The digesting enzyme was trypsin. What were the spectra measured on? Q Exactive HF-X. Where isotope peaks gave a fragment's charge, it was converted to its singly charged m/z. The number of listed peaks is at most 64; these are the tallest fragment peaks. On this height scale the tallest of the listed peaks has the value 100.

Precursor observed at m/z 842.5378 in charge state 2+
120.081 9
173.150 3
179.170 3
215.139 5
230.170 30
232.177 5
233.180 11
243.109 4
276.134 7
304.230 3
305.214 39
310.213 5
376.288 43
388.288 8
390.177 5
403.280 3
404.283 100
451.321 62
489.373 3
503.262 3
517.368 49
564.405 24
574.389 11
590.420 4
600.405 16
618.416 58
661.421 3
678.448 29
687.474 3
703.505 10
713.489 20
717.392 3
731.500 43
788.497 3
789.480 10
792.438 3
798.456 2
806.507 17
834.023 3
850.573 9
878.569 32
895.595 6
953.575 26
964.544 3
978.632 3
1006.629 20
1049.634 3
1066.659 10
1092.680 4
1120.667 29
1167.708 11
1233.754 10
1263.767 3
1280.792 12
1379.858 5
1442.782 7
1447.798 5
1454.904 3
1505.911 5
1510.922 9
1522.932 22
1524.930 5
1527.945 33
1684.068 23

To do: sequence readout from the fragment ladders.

The precursor m/z of 842.5378 at charge 2+ translates to a neutral mass of 1683.061 Da.

Here is the y series, read from the C-terminus and starting from water plus a proton (19.018):
y1 451.321: +432.303 = K(+304.21)
y2 564.405: +113.084 = L/I
y3 678.448: +114.043 = N
y4 806.507: +128.059 = Q
y5 953.575: +147.068 = F
y6 1066.659: +113.084 = L/I
y7 1167.708: +101.049 = T
y8 1280.792: +113.084 = L/I
From the final y ion to the whole peptide (MH+): 403.28 = V with the terminal +304.21

The b-ion series, read from the N-terminus, with a start of 1.007 (one proton):
b1 404.283: +403.276 = V with the terminal +304.21
b2 517.368: +113.085 = L/I
b3 618.416: +101.048 = T
b4 731.500: +113.084 = L/I
b5 878.569: +147.069 = F
b6 1006.629: +128.060 = Q
b7 1120.667: +114.038 = N
b8 1233.754: +113.087 = L/I
Remaining mass between the last b ion and MH+ - H2O: 432.30 = K(+304.21)

Matched to [TMTpro]-VLTLFQNIK[TMTpro], 1683.058 Da calc. The ladders do not distinguish L from I.

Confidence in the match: 99%
Fragment matches: 120.08: Imm-F, 215.14: internal-LT, 243.11: internal-QN, 276.13: internal-FQ, 305.21: intact tag, 376.29: a1, 390.18: internal-FQN, 404.28: b1, 451.32: y1, 489.37: a2, 503.26: internal-LFQN, 517.37: b2, 564.41: y2, 590.42: a3, 600.41: b3-H2O, 618.42: b3, 661.42: y3-NH3, 678.45: y3, 703.51: a4, 713.49: b4-H2O, 731.50: b4, 788.50: y4-H2O, 789.48: y4-NH3, 806.51: y4, 834.02: precursor-NH3++, 850.57: a5, 878.57: b5, 953.58: y5, 978.63: a6, 1006.63: b6, 1049.63: y6-NH3, 1066.66: y6, 1092.68: a7, 1120.67: b7, 1167.71: y7, 1233.75: b8, 1263.77: y8-NH3, 1280.79: y8, 1684.07: precursor